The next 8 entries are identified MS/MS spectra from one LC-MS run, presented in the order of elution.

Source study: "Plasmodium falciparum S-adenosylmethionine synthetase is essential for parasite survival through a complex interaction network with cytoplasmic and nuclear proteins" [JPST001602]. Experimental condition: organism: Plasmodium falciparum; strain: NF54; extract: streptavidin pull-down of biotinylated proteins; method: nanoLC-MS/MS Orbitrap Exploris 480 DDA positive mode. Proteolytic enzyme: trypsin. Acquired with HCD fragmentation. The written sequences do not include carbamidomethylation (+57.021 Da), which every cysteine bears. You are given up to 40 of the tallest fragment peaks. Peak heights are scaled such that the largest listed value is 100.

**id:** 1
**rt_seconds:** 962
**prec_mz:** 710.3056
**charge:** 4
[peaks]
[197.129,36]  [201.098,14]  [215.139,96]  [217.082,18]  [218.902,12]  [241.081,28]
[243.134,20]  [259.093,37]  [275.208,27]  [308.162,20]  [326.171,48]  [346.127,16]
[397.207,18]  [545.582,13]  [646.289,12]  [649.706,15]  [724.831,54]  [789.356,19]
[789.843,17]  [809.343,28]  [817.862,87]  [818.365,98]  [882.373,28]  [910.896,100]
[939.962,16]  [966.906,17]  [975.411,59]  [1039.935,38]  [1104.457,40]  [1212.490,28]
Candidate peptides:
1. EITASEEEEGEGEGEREGEEEEEKK | very likely, 90%
Observed mass: 2837.193 Da
Fragment matches: {"910.896": "y16^2", "818.365": "y14^2 M+1", "215.139": "a2", "817.862": "y14^2", "975.411": "y17^2", "724.831": "y12^2", "326.171": "b3-H2O", "1104.457": "y19^2", "1039.935": "y18^2", "259.093": "int. EE", "809.343": "y14-NH3^2", "241.081": "int. EE-H2O", "882.373": "y15^2", "1212.490": "y21^2", "275.208": "y2", "243.134": "b2", "789.356": "y13^2", "397.207": "b4-H2O", "217.082": "int. SE", "966.906": "y17-NH3^2", "346.127": "int. SEE", "545.582": "y14^3"}

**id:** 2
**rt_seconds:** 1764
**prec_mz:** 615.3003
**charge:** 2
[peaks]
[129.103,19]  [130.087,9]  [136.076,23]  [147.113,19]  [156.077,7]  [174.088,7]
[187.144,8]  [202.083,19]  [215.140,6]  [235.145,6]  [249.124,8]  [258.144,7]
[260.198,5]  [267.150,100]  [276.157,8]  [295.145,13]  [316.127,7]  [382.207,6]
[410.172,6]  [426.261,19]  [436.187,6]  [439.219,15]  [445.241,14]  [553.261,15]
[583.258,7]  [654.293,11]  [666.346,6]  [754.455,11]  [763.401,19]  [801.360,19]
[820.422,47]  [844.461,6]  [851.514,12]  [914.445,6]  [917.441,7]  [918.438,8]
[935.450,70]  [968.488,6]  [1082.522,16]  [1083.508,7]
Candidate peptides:
1. FFDGPLNYEK | near certain, 99%
Observed mass: 1228.586 Da
Fragment matches: {"267.150": "a2", "935.450": "y8", "820.422": "y7", "136.076": "immonium Y", "147.113": "y1", "763.401": "y6", "129.103": "y1-H2O", "1082.522": "y9", "553.261": "y4", "439.219": "y3", "295.145": "b2", "130.087": "y1-NH3", "276.157": "y2", "258.144": "y2-H2O", "917.441": "y8-H2O", "382.207": "y6^2", "410.172": "b3", "666.346": "y5"}
Another precursor seems to contribute: NSNIFAFCEK (2+), giving b2 202.083, b3 316.127, y3 436.187, y4 583.258, y5 654.293, y6 801.360, y7 914.445

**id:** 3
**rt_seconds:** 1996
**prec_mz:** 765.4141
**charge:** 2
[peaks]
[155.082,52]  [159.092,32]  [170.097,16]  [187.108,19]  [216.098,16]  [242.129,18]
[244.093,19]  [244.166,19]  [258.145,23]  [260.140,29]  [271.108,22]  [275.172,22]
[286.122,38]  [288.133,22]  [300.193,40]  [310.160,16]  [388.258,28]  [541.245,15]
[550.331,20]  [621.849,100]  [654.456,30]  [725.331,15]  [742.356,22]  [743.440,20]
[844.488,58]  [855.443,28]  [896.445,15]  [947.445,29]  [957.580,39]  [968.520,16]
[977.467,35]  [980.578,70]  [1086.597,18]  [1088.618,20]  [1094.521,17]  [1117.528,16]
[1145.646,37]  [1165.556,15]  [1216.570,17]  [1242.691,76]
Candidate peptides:
1. WTPGMLTNQIIQK | near certain, 99%
Observed mass: 1528.814 Da
Fragment matches: {"621.849": "y11^2", "1242.691": "y11", "844.488": "y7", "155.082": "int. PG", "957.580": "y8", "286.122": "int. PGM", "1145.646": "y10", "159.092": "immonium W", "260.140": "a2", "388.258": "y3", "258.145": "y2-NH3", "288.133": "b2", "275.172": "y2", "1088.618": "y9", "743.440": "y6", "216.098": "int. TN"}

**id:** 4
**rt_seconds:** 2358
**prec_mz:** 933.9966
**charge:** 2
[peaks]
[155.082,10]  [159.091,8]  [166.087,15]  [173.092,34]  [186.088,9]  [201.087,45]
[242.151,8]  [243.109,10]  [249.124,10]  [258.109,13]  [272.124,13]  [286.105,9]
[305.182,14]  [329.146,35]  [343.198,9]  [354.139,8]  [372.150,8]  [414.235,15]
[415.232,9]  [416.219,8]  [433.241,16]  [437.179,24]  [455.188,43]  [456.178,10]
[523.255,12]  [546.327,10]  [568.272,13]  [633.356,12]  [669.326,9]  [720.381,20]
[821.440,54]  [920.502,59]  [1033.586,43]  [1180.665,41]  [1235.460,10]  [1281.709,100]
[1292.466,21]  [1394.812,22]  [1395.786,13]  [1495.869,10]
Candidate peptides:
1. EGANTITFLVTSSLQGTK | near certain, 99%
Observed mass: 1865.979 Da
Fragment matches: {"1281.709": "y12", "920.502": "y9", "821.440": "y8", "455.188": "b5-H2O", "1033.586": "y10", "1180.665": "y11", "1394.812": "y13", "720.381": "y7", "433.241": "y4", "305.182": "y3", "568.272": "b6-H2O", "258.109": "b3", "633.356": "y6", "249.124": "int. TF", "546.327": "y5", "243.109": "int. GAN", "456.178": "b5-NH3", "669.326": "b7-H2O", "186.088": "int. AN", "415.232": "y4-H2O", "372.150": "b4", "242.151": "int. LQ", "416.219": "y4-NH3", "354.139": "b4-H2O"}

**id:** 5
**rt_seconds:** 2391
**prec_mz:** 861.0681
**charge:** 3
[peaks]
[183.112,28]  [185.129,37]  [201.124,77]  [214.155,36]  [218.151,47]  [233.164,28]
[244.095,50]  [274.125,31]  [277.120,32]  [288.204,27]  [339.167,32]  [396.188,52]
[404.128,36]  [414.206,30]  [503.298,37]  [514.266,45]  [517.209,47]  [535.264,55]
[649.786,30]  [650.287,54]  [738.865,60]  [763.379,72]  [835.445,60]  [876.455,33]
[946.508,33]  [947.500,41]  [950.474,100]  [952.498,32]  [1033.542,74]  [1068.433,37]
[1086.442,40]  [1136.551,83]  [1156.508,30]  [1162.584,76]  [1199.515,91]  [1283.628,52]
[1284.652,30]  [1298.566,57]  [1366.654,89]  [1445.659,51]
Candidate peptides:
1. LADMEGHETTNVFWDGFQWVAK | very likely, 90%
Observed mass: 2580.182 Da
Fragment matches: {"950.474": "y8", "1199.515": "b11", "1136.551": "y9", "201.124": "y2-NH3", "835.445": "y7", "1298.566": "b12", "1283.628": "y10", "1445.659": "b13", "218.151": "y2", "185.129": "b2", "503.298": "y4", "649.786": "b12^2"}
Another precursor seems to contribute: EVQGFESATFLGYFK (2+), giving y4 514.266, y8 946.508, y9 1033.542, y10 1162.584

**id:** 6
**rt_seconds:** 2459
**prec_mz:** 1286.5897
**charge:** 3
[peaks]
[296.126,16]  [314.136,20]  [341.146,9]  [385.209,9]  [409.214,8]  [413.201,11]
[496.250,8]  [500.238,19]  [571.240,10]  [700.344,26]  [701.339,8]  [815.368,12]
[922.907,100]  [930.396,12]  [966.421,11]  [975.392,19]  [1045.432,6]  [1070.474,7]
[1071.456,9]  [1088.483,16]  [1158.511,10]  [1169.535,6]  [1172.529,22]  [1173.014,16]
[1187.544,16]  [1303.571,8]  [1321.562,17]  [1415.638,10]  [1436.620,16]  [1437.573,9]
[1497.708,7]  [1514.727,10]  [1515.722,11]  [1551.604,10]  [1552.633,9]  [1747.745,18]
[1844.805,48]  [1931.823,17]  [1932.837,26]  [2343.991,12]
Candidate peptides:
1. DVIPENTESTTDLVPSEVSPPVDDYLDDDGFSSFR | very likely, 90%
Observed mass: 3856.747 Da
Fragment matches: {"922.907": "y16^2", "1844.805": "y16", "1932.837": "y17 M+1", "700.344": "y6", "1172.529": "y21^2", "314.136": "int. PSE", "500.238": "int. PSEVS", "1747.745": "y15", "1321.562": "y11", "1931.823": "y17", "1187.544": "b11", "296.126": "int. PSE-H2O", "1436.620": "y12", "2343.991": "y21", "930.396": "y8", "815.368": "y7", "413.201": "int. VPSE", "966.421": "y17^2", "1515.722": "b14 M+1", "571.240": "y10-NH3^2", "1514.727": "b14", "1415.638": "b13", "1551.604": "y13", "1158.511": "y10", "1071.456": "y19-H2O^2", "341.146": "int. PEN", "496.250": "y4", "409.214": "y3", "1303.571": "y11-H2O", "1497.708": "b14-NH3", "1045.432": "y9", "1169.535": "b11-H2O"}

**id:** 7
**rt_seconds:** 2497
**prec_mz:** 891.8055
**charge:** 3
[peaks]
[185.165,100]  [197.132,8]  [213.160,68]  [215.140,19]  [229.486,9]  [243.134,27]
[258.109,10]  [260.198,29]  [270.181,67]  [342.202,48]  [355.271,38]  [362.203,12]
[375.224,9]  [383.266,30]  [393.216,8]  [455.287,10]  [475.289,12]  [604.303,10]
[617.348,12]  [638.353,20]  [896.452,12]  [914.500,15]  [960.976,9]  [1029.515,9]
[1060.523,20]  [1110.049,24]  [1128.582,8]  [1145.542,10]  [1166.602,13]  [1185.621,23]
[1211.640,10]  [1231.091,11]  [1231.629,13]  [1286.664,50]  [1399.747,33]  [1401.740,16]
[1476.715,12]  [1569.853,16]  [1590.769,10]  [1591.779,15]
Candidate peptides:
1. VIEIVSLESINHEEYSTILEDIK | very likely, 90%
Observed mass: 2672.395 Da
Fragment matches: {"185.165": "a2", "213.160": "b2", "342.202": "b3", "260.198": "y2", "243.134": "int. IE", "1110.049": "y19^2", "1060.523": "y18^2", "215.140": "int. TI", "1591.779": "y13 M+1", "1166.602": "y20^2", "617.348": "y5", "1476.715": "y12", "455.287": "b4", "1590.769": "y13", "375.224": "y3"}
Another precursor seems to contribute: LVGIITGVDYLYLTNK (2+), giving b3 270.181, y3 362.203, b4 383.266, y4 475.289, y5 638.353, y7 914.500, y10 1185.621, y11 1286.664, y12 1399.747, y14 1569.853

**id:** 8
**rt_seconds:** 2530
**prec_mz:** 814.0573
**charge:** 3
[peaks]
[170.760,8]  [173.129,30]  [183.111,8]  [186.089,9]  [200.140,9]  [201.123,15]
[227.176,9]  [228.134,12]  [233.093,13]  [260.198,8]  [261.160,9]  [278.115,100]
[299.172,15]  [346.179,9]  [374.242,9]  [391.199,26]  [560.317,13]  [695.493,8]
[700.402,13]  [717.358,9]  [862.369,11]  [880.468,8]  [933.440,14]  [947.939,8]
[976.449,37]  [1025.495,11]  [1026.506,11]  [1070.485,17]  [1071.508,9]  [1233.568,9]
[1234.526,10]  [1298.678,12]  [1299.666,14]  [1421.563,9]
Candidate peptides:
1. YNIVGGLFEDVYHEEDWNIK | very likely, 90%
Observed mass: 2439.150 Da
Fragment matches: {"278.115": "b2", "391.199": "b3", "1070.485": "y8", "933.440": "y7", "560.317": "y4", "228.134": "int. NI", "862.369": "y13^2", "1025.495": "y17^2", "261.160": "int. LF", "1233.568": "y9", "200.140": "int. NI-CO", "374.242": "y3", "260.198": "y2"}